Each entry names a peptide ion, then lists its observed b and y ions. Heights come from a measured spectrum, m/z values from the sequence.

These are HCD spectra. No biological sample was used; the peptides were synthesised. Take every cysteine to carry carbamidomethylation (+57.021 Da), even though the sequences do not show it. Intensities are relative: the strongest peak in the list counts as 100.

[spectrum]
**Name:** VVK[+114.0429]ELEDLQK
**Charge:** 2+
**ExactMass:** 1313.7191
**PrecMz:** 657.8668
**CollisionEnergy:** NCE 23
No.,m/z,rel. int.,Annotation
1,147.113,9,y1
2,199.144,12,b2
3,275.171,5,y2
4,388.255,7,y3
5,441.282,21,b3
6,503.282,10,y4
7,558.798,100,y8²⁺
8,570.325,7,b4
9,608.333,24,y9²⁺
10,632.325,12,y5
11,683.409,7,b5
12,745.409,15,y6
13,812.451,6,b6
14,874.452,30,y7
15,927.478,5,b7
16,1040.562,5,b8
17,1116.589,22,y8
18,1168.621,8,b9

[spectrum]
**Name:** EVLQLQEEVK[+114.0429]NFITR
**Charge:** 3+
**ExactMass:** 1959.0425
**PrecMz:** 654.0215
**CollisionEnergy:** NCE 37
No.,m/z,rel. int.,Annotation
1,175.119,21,y1
2,229.118,40,b2
3,276.167,31,y2
4,342.202,4,b3
5,389.251,38,y3
6,446.754,13,y6²⁺
7,470.261,4,b4
8,496.288,7,y7²⁺
9,536.319,43,y4
10,650.362,100,y5
11,745.902,3,y11²⁺
12,840.446,5,b7
13,892.500,75,y6
14,991.568,40,y7
15,1120.611,45,y8
16,1249.654,55,y9
17,1377.712,27,y10
18,1490.796,17,y11

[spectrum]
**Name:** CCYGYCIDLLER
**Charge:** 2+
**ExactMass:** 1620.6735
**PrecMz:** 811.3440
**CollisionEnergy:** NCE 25
No.,m/z,rel. int.,Annotation
1,175.119,13,y1
2,304.162,13,y2
3,321.069,75,b2
4,417.246,16,y3
5,484.132,33,b3
6,530.330,17,y4
7,541.153,20,b4
8,645.357,31,y5
9,651.313,7,y10²⁺
10,704.217,11,b5
11,731.329,7,y11²⁺
12,758.441,20,y6
13,864.247,5,b6
14,918.471,77,y7
15,977.331,4,b7
16,1081.535,34,y8
17,1092.358,6,b8
18,1138.556,100,y9
19,1205.442,2,b9
20,1301.620,91,y10
21,1318.526,3,b10
22,1461.650,3,y11

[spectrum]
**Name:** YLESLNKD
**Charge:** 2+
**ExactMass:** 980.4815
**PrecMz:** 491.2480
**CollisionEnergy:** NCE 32
No.,m/z,rel. int.,Annotation
1,134.045,3,y1
2,262.140,39,y2
3,277.155,48,b2
4,376.183,42,y3
5,406.197,6,b3
6,489.267,12,y4
7,576.299,52,y5
8,705.341,100,y6
9,818.425,36,y7

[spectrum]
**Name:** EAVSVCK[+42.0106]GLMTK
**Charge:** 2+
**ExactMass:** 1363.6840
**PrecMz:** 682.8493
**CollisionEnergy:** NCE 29
No.,m/z,rel. int.,Annotation
1,147.113,15,y1
2,201.087,51,b2
3,248.160,17,y2
4,300.155,13,b3
5,379.201,18,y3
6,387.187,3,b4
7,440.225,13,y7²⁺
8,489.759,6,y8²⁺
9,492.285,6,y4
10,533.275,8,y9²⁺
11,549.307,21,y5
12,582.809,9,y10²⁺
13,618.328,2,y11²⁺
14,719.412,22,y6
15,879.443,83,y7
16,978.511,34,y8
17,1065.543,100,y9
18,1164.612,12,y10

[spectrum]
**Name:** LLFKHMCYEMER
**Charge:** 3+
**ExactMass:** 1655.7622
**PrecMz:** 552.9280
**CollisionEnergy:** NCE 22
No.,m/z,rel. int.,Annotation
1,227.175,17,b2
2,547.270,8,b8²⁺
3,578.223,8,y8²⁺
4,642.270,8,y9²⁺
5,715.804,100,y10²⁺
6,772.346,17,y11²⁺

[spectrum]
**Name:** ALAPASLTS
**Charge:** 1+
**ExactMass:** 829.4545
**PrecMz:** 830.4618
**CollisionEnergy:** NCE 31
No.,m/z,rel. int.,Annotation
1,185.128,20,b2
2,207.098,12,y2
3,256.166,17,b3
4,353.218,15,b4
5,424.255,16,b5
6,511.287,21,b6
7,575.304,100,y6
8,624.372,11,b7
9,646.341,21,y7

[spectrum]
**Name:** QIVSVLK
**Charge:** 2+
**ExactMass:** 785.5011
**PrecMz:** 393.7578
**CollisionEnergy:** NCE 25
No.,m/z,rel. int.,Annotation
1,147.113,35,y1
2,242.150,7,b2
3,260.197,31,y2
4,273.186,19,y5²⁺
5,359.265,12,y3
6,446.297,100,y4
7,545.366,89,y5
8,640.403,1,b6
9,658.450,7,y6

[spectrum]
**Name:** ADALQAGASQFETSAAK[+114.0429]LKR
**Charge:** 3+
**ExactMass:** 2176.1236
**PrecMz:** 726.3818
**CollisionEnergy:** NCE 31
No.,m/z,rel. int.,Annotation
1,175.119,14,y1
2,187.071,12,b2
3,258.108,63,b3
4,303.214,3,y2
5,371.193,14,b4
6,416.298,7,y3
7,499.251,4,b5
8,570.288,4,b6
9,632.854,13,y10²⁺
10,658.436,5,y4
11,696.883,4,y11²⁺
12,729.473,10,y5
13,740.399,15,y12²⁺
14,775.918,10,y13²⁺
15,800.510,9,y6
16,804.429,72,y14²⁺
17,839.947,100,y15²⁺
18,887.542,19,y7
19,903.977,43,y16²⁺
20,960.518,10,y17²⁺
21,988.590,25,y8
22,1117.632,30,y9
23,1264.701,17,y10
24,1392.759,6,y11
25,1479.791,4,y12

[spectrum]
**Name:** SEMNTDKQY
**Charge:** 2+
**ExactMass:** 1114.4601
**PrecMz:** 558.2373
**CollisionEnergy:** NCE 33
No.,m/z,rel. int.,Annotation
1,182.081,29,y1
2,217.082,100,b2
3,310.140,10,y2
4,348.122,5,b3
5,403.671,1,b7²⁺
6,438.235,14,y3
7,450.200,2,y7²⁺
8,462.165,14,b4
9,553.262,9,y4
10,563.213,4,b5
11,654.309,14,y5
12,678.240,3,b6
13,768.352,23,y6
14,806.335,3,b7
15,899.393,22,y7
16,934.393,13,b8

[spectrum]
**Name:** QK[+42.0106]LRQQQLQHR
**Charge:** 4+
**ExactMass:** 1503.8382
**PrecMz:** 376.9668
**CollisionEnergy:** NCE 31
No.,m/z,rel. int.,Annotation
1,156.593,12,y2²⁺
2,175.119,78,y1
3,312.178,88,y2
4,348.711,11,b5²⁺
5,365.204,5,y8³⁺
6,402.899,10,y9³⁺
7,412.255,40,b3
8,412.741,22,b6²⁺
9,440.236,100,y3
10,547.302,8,y8²⁺
11,553.320,43,y4
12,603.844,5,y9²⁺
13,681.379,10,y5
14,696.415,4,b5
15,824.474,3,b6

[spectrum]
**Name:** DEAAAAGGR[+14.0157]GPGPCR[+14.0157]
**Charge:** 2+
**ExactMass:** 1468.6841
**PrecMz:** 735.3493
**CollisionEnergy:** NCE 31
No.,m/z,rel. int.,Annotation
1,189.135,9,y1
2,245.077,10,b2
3,316.114,17,b3
4,387.151,13,b4
5,446.218,1,y3
6,458.188,8,b5
7,471.240,1,y9²⁺
8,503.239,1,y4
9,529.225,4,b6
10,542.277,1,y11²⁺
11,577.796,3,y12²⁺
12,600.292,8,y5
13,613.315,36,y13²⁺
14,657.314,20,y6
15,677.836,100,y14²⁺
16,813.385,6,b9
17,870.406,4,b10
18,1024.481,3,b12
19,1281.564,6,b14